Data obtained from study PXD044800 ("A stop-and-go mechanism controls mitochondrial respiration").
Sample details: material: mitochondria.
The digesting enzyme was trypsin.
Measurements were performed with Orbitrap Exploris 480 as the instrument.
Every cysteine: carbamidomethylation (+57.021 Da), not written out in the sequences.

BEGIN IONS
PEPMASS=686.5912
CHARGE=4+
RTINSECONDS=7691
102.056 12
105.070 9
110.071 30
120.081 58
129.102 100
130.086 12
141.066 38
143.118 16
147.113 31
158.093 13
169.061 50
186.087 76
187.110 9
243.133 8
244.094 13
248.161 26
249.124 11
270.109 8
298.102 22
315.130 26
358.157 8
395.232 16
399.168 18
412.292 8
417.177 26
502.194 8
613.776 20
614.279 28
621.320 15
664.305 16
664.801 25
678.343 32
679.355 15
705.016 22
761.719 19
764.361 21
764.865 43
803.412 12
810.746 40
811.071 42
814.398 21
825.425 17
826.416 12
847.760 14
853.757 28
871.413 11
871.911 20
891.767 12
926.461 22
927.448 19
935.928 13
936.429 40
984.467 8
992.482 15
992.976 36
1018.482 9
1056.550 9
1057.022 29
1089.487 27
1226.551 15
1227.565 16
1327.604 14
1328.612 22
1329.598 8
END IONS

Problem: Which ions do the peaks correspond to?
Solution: y1 +K (147.113), y2 +T (248.161), y3 +F (395.232), y5 +PE (621.320), y6 +G (678.343), y7 +F (825.425), y8 +T (926.461), y9 +M[Dioxidation] (1089.487), y10 +H (1226.551), y10^2 (613.776), y11 +T (1327.604), y11^2 (664.305), y13^2 +SI (764.361), y15^2 +DV (871.413), y16^2 +E (935.928), y17^2 +L (992.482), b2 +AN (186.087), b3 +E (315.130), y1-H2O (129.102), y1-NH3 (130.086), b2-NH3 (169.061), b3-NH3 (298.102), b5-NH3 (502.194), a2 (158.093), internal LE (243.133), internal NE (244.094), internal TF (249.124), internal GIKL (412.292), E immonium (102.056), H immonium (110.071), F immonium (120.081), y10^2 isotope (614.279), y15^2 isotope (871.911), y10 isotope (1227.565), y11 isotope (1328.612)

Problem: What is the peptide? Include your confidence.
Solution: ANEFGIKLEDVSITHM[Dioxidation]TFGPEFTK (fairly high)

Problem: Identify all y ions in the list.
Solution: y1, y2, y3, y5, y6, y7, y8, y9, y10, y11, y13, y15, y16 and y17.

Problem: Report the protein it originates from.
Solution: Prohibitin-1 (PHB1, P40961), residues 160 to 183.